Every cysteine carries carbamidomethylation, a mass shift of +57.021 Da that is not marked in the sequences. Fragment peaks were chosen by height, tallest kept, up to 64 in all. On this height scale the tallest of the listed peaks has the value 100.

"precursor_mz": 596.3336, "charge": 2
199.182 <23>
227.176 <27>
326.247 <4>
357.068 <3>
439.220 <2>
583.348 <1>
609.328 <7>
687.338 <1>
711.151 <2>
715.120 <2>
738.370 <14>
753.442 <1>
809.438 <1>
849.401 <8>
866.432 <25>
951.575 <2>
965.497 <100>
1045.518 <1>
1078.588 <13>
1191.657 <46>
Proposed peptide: IIVQEGIYEK
Assignment confidence: almost certain
Mods: none | Chemical formula: C55H90N12O17 | Calculated monoisotopic mass: 1190.6547 Da | Share of listed intensity explained: 79% | Species: Gossypium hirsutum | Precursor neutral mass: 1190.653 Da
Matched peaks:
199.182: a2
227.176: b2
326.247: b3
439.220: y3
583.348: b5
609.328: y5
738.370: y6
849.401: y7-NH3
866.432: y7
965.497: y8
1078.588: y9

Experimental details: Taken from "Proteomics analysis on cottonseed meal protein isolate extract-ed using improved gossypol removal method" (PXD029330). Sample: Gossypium hirsutum. The study developed an alkaline extraction with an acidified ethanol gossypol-removal step to make a cottonseed meal protein isolate fit for human food. Label-free shotgun proteomics compared the isolate before and after gossypol removal, with three biological replicates each. Digestibility fractions from an in vitro pepsin and trypsin/chymotrypsin assay were also profiled. The sample: material: cottonseed meal protein isolate; treatment: gossypol removal (phosphoric acid in ethanol). Protein digestion was performed with trypsin. Data were collected on TripleTOF 6600.